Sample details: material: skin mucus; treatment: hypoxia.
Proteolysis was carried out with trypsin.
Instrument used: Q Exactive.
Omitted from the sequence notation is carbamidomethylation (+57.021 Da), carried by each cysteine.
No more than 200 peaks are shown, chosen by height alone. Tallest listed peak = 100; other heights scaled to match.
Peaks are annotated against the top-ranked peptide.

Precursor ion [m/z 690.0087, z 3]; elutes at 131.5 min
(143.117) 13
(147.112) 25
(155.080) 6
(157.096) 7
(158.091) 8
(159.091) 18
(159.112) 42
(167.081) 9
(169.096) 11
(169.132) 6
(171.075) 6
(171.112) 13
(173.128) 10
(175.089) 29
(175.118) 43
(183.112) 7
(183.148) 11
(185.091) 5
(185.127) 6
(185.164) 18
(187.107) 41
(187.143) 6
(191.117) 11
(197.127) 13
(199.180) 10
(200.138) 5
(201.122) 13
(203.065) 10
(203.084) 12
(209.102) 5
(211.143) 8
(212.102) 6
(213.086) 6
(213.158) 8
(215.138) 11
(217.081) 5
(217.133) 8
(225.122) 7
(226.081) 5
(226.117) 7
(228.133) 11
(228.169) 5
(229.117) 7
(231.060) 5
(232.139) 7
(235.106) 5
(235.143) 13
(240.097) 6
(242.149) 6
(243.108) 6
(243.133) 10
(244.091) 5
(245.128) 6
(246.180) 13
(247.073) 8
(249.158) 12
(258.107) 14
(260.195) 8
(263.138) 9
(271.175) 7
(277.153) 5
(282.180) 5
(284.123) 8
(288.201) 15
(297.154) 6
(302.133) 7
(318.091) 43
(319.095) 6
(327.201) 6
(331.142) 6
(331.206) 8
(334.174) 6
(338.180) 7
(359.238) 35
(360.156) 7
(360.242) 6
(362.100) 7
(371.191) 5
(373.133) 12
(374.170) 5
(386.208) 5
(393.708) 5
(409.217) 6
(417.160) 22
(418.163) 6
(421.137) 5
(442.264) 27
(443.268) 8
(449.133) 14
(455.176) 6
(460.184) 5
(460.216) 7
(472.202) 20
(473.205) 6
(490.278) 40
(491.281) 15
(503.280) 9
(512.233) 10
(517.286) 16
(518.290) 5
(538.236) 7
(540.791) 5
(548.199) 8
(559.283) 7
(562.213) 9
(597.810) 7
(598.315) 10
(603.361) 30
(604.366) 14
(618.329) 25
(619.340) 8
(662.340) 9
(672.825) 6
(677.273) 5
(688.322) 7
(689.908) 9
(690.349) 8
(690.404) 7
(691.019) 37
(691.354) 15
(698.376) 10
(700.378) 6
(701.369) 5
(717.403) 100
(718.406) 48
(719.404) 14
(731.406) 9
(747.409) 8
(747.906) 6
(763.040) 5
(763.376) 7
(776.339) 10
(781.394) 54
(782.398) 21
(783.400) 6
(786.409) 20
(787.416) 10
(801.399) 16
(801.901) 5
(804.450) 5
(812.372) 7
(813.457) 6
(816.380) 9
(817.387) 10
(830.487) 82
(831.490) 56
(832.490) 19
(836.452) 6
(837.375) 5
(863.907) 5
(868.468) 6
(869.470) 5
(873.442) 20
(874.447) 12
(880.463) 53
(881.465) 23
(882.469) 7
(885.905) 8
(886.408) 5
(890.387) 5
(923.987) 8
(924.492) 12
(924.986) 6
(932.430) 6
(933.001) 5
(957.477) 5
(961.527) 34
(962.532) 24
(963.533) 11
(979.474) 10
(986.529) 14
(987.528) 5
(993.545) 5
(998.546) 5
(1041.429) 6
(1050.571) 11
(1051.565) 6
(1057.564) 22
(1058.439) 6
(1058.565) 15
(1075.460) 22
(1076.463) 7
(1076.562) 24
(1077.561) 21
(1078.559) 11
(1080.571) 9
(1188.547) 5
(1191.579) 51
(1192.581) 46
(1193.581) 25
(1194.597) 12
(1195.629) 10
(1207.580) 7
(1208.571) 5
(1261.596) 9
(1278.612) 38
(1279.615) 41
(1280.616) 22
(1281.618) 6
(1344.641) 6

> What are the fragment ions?
175.118 y1; 232.139 y2; 331.206 y3; 517.286 y4; 618.329 y5; 781.394 y6; 880.463 y7; 993.545 y8; 1050.571 y9; 197.127 b2; 776.339 b7; 890.387 b8; 1075.460 b10; 1188.547 b11; 158.091 y1-NH3; 1058.439 b10-NH3; 169.132 a2; 159.091 imm. W; 518.290 y4 iso1; 782.398 y6 iso1; 783.400 y6 iso2; 881.465 y7 iso1; 882.469 y7 iso2; 1076.463 b10 iso1

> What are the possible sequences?
VPFESTDNQGIVYTWVGR
Match confidence: secure

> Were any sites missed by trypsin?
The peptide contains none.

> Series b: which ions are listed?
b2, b7, b8, b10 and b11.